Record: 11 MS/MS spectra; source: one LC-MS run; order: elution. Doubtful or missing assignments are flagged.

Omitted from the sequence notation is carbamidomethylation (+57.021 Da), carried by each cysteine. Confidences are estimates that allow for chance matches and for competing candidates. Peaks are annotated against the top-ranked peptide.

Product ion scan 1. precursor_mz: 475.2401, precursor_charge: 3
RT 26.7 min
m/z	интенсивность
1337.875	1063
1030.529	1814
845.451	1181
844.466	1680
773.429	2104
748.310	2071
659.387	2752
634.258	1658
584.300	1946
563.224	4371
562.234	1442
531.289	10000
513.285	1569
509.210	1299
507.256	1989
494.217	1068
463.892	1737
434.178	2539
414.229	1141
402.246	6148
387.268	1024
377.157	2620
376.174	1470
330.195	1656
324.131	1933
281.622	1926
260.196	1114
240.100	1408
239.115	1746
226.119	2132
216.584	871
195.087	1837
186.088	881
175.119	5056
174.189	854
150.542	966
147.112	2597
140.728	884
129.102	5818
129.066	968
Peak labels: {"175.119": "y1", "186.088": "internal AN", "195.087": "internal HG", "239.115": "b2-H2O", "240.100": "b2-NH3", "281.622": "b5-H2O++", "324.131": "internal HGE", "330.195": "y5++", "376.174": "b3-H2O", "377.157": "b3-NH3", "402.246": "y3", "414.229": "y7-NH3++", "434.178": "b4-NH3", "507.256": "y9-NH3++", "513.285": "y4-H2O", "531.289": "y4", "562.234": "b5-H2O", "563.224": "b5-NH3", "584.300": "y10++", "634.258": "b6-NH3", "659.387": "y5", "748.310": "b7-NH3", "773.429": "y6", "844.466": "y7", "1030.529": "y9"}
Best hit: QQHGEANKENIR - 0.99
Monoisotopic mass: 1422.6964 Da
Bonds covered: 8 of 11
From protein: Pre-mRNA-splicing factor SPF27 (BCAS2, O75934)
Location: 211-222
Protein's organism: Homo sapiens

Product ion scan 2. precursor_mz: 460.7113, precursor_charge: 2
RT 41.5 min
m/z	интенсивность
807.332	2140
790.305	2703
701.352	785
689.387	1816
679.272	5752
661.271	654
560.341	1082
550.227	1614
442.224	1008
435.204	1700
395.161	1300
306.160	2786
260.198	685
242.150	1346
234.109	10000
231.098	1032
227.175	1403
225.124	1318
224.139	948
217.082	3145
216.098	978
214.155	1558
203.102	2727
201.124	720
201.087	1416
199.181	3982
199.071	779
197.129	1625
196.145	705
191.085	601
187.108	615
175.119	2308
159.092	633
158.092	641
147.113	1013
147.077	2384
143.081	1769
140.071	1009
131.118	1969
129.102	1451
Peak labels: {"158.092": "y1-NH3", "175.119": "y1", "214.155": "a2", "224.139": "b2-H2O", "225.124": "b2-NH3", "242.150": "b2", "306.160": "y2", "395.161": "y6-H2O++", "435.204": "y3", "550.227": "y4", "679.272": "y5", "790.305": "y6-NH3", "807.332": "y6"}
Best hit: LQEDEMR - 0.99
Monoisotopic mass: 919.4069 Da
Bonds covered: 6 of 6
From protein: UBX domain-containing protein 1 (UBXN1, Q04323)
Location: 138-144
Protein's organism: Homo sapiens

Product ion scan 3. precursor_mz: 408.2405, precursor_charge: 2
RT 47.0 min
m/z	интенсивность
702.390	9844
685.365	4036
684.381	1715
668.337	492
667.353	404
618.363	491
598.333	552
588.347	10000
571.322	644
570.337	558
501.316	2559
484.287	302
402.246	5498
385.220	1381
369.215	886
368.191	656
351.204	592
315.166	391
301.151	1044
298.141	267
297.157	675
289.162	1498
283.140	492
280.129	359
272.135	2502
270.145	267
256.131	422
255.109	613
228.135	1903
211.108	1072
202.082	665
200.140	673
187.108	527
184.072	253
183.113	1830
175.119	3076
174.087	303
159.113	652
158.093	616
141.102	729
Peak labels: {"158.093": "y1-NH3", "159.113": "internal SV-CO", "174.087": "internal NS-CO", "175.119": "y1", "184.072": "internal NS-H2O", "187.108": "internal SV", "200.140": "a2", "202.082": "internal NS", "211.108": "b2-NH3", "228.135": "b2", "272.135": "y2-NH3", "283.140": "internal NSV-H2O", "289.162": "y2", "297.157": "b3-H2O", "298.141": "b3-NH3", "301.151": "internal NSV", "315.166": "b3", "385.220": "y3-NH3", "402.246": "y3", "484.287": "y4-NH3", "501.316": "y4", "570.337": "y5-H2O", "571.322": "y5-NH3", "588.347": "y5", "684.381": "y6-H2O", "685.365": "y6-NH3", "702.390": "y6"}
Best hit: INSVINR - 0.99
Monoisotopic mass: 814.4661 Da
Bonds covered: 6 of 6
From protein: S-adenosylmethionine-dependent nucleotide dehydratase RSAD2 (RSAD2, Q8WXG1)
Location: 220-226
Protein's organism: Homo sapiens

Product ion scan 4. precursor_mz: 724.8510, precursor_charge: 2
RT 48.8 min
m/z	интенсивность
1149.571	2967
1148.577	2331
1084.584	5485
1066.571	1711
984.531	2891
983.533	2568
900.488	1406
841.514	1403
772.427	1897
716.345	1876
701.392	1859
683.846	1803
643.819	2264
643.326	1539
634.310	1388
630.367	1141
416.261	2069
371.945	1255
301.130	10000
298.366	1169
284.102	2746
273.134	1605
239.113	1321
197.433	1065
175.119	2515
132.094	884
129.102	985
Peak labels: {"175.119": "y1", "239.113": "internal HT", "273.134": "a2", "301.130": "b2", "416.261": "y4", "630.367": "y6", "634.310": "y12-H2O++", "643.326": "y12++", "701.392": "y7", "716.345": "precursor-NH3++", "772.427": "y8", "900.488": "y9", "1148.577": "y11", "1149.571": "y11 M+1"}
Best hit: YHTM[Oxidation]QAAVDAVAR - 0.99
Monoisotopic mass: 1447.6878 Da
Bonds covered: 8 of 12
From protein: Nucleolar complex protein 4 homolog (NOC4L, Q9BVI4)
Location: 182-194
Protein's organism: Homo sapiens

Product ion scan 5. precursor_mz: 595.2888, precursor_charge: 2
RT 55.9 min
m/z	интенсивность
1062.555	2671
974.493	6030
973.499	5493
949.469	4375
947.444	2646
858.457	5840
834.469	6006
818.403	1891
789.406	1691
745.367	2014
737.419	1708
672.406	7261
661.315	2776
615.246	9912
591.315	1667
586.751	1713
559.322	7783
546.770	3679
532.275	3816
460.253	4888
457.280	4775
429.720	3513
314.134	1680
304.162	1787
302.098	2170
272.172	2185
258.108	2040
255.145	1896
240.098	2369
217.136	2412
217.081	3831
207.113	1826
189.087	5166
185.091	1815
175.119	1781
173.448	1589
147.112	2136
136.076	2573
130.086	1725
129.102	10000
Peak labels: {"175.119": "y1", "189.087": "a2", "217.081": "b2", "255.145": "y2-NH3", "272.172": "y2", "302.098": "internal EDG", "460.253": "y4", "559.322": "y5", "672.406": "y6", "858.457": "y8", "973.499": "y9"}
Best hit: SEDGEIVSTPR - 0.99
Monoisotopic mass: 1188.5622 Da
Bonds covered: 7 of 10
From protein: Nuclear pore complex protein Nup160 (NUP160, Q12769)
Location: 949-959
Protein's organism: Homo sapiens

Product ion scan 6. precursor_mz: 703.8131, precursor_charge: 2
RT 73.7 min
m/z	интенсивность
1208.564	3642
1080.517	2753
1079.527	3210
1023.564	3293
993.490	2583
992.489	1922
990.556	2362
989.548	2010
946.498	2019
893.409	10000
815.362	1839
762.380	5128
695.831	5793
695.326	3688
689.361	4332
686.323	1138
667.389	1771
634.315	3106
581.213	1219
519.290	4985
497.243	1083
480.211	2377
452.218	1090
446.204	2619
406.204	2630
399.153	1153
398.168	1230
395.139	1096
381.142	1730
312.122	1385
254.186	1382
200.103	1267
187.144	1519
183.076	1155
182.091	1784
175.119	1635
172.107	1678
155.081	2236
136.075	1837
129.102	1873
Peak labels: {"155.081": "a2", "175.119": "y1", "183.076": "b2", "312.122": "b3", "381.142": "b4-H2O", "399.153": "b4", "406.204": "y4", "446.204": "y8-H2O++", "480.211": "b5-H2O", "519.290": "y5", "634.315": "y6", "762.380": "y7"}
Best hit: [Gln->pyro-Glu]-QAESVM[Oxidation]QDLGSSR - 0.99
Monoisotopic mass: 1405.6144 Da
Bonds covered: 8 of 12
From protein: E3 ubiquitin-protein ligase TRIP12 (TRIP12, Q14669)
Location: 1601-1613
Protein's organism: Homo sapiens

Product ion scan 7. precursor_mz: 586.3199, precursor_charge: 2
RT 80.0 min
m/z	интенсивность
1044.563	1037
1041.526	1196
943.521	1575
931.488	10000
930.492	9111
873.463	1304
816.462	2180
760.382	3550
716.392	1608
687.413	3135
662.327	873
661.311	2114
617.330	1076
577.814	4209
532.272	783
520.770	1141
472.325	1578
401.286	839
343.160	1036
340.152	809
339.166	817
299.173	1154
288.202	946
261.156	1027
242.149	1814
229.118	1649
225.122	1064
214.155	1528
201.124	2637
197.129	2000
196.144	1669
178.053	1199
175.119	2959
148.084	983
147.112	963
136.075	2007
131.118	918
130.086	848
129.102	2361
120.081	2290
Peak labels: {"175.119": "y1", "214.155": "a2", "225.122": "b2-NH3", "242.149": "b2", "299.173": "b3", "520.770": "y9-H2O++", "532.272": "y4", "577.814": "precursor-NH3++", "661.311": "y5", "760.382": "y6", "873.463": "y7", "930.492": "y8", "931.488": "y8 M+1", "1041.526": "y9-NH3"}
Best hit: LQGLVEEVER - 0.99
Monoisotopic mass: 1170.6245 Da
Bonds covered: 6 of 9
From protein: HAUS augmin-like complex subunit 5 (HAUS5, O94927)
Location: 322-331
Protein's organism: Homo sapiens

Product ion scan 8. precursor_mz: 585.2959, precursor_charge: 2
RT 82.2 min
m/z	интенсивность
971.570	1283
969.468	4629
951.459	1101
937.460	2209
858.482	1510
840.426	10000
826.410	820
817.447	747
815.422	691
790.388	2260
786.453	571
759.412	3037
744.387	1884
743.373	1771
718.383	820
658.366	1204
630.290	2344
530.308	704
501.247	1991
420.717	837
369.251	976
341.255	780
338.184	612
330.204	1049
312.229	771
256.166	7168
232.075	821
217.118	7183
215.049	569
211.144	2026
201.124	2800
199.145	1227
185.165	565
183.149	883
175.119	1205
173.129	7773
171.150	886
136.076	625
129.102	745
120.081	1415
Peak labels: {"136.076": "Y immonium", "173.129": "a2", "175.119": "y1", "183.149": "internal PL-CO", "201.124": "b2", "211.144": "internal PL", "338.184": "y2", "420.717": "y6++", "501.247": "y3", "630.290": "y4", "743.373": "y5", "840.426": "y6", "951.459": "y7-H2O", "969.468": "y7"}
Best hit: TVEPLEYYR - 0.99
Monoisotopic mass: 1168.5764 Da
Bonds covered: 7 of 8
From protein: Exosome complex component RRP43 (EXOSC8, Q96B26)
Location: 7-15
Protein's organism: Homo sapiens
Likely co-fragmented peptide: VVLVTGAGAGLGR [z=2] - b2 199.145, b3 312.229, y6 530.308, y8 658.366, y9 759.412, y10 858.482, y11 971.570

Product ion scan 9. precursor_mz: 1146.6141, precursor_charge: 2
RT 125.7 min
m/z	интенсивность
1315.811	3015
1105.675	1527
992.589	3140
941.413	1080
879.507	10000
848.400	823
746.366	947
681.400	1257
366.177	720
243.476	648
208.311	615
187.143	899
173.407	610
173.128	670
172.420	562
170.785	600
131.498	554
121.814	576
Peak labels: {"681.400": "y7", "879.507": "y9", "992.589": "y10", "1105.675": "y11", "1315.811": "y13"}
Best hit: ASLDSAGGSGSSPILLPTPVVGGPR - 0.60

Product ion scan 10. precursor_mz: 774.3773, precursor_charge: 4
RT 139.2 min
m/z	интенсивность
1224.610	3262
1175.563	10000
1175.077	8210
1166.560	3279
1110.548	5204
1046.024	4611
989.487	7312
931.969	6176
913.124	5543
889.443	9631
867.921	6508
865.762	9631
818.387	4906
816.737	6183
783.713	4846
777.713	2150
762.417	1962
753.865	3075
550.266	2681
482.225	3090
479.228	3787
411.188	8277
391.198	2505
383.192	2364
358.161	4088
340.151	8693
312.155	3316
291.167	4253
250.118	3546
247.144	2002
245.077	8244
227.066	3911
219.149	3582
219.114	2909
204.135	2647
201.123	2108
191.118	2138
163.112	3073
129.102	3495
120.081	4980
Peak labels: {"120.081": "F immonium", "129.102": "y1-H2O", "191.118": "internal AF-CO", "204.135": "y2", "219.114": "internal AF", "219.149": "internal FV-CO", "227.066": "b2-H2O", "245.077": "b2", "247.144": "internal FV", "291.167": "y3", "340.151": "b3-H2O", "358.161": "b3", "411.188": "b4-H2O", "479.228": "y5", "482.225": "b5-H2O", "550.266": "y6", "753.865": "y14++", "762.417": "y8", "783.713": "y21+++", "816.737": "y22+++", "818.387": "y15++", "865.762": "y23+++", "867.921": "y16++", "889.443": "y24+++", "913.124": "y25+++", "931.969": "y17++", "989.487": "y18++", "1046.024": "y19++", "1110.548": "y20++", "1166.560": "y21-NH3++", "1175.077": "y21++", "1224.610": "y22++"}
Best hit: EDLAAFVEELDKVESQEREDVLAGMSGK - 0.99
Monoisotopic mass: 3093.4812 Da
Bonds covered: 18 of 27
From protein: DNA topoisomerase 2-beta (TOP2B, Q02880)
Location: 1187-1214
Protein's organism: Homo sapiens

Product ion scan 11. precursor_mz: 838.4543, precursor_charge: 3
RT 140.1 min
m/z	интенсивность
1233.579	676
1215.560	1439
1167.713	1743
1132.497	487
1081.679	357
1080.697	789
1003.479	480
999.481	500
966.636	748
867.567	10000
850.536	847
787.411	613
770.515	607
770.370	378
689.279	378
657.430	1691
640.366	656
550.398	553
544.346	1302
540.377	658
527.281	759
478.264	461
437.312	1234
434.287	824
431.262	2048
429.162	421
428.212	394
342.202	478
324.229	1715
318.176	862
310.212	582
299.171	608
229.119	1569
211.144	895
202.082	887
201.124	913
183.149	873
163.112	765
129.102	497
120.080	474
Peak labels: {"129.102": "y1-H2O", "183.149": "internal PI-CO", "201.124": "a2", "202.082": "internal SN", "211.144": "internal PI", "229.119": "b2", "299.171": "internal LNA", "310.212": "internal VPI", "318.176": "y3", "324.229": "internal PIL", "342.202": "b3", "428.212": "internal ELNA", "431.262": "y4", "434.287": "y8++", "437.312": "internal PILI", "527.281": "b5", "544.346": "y5", "550.398": "internal PILIL", "640.366": "b6", "657.430": "y6", "770.370": "b7-NH3", "770.515": "y7", "850.536": "y8-NH3", "867.567": "y8", "966.636": "y9", "1003.479": "b9", "1167.713": "y11", "1215.560": "b11-H2O", "1233.579": "b11"}
Best hit: VELNALM[Oxidation]TDETISNVPILILGNK - 0.99
Monoisotopic mass: 2512.3458 Da
Bonds covered: 14 of 22
From protein: Small COPII coat GTPase SAR1A (SAR1A, Q9NR31)
Location: 113-135
Protein's organism: Homo sapiens

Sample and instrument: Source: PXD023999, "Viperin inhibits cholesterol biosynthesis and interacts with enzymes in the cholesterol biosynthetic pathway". The sample comes from Homo sapiens. The study asks how the antiviral protein viperin affects cholesterol biosynthesis and which proteins it binds. FLAG-tagged viperin or empty vector was expressed in HEK293T cells, and anti-FLAG immunoprecipitates were analysed by label-free proteomics in triplicate to define the viperin interactome. Experimental condition: strain: HEK293T; material: cells; genotype: 3x-FLAG-viperin overexpression; treatment: anti-FLAG pull-down; extract: anti-FLAG immunoprecipitation. The enzyme used for digestion was trypsin. The instrument was Orbitrap Fusion, and the fragmentation method was HCD.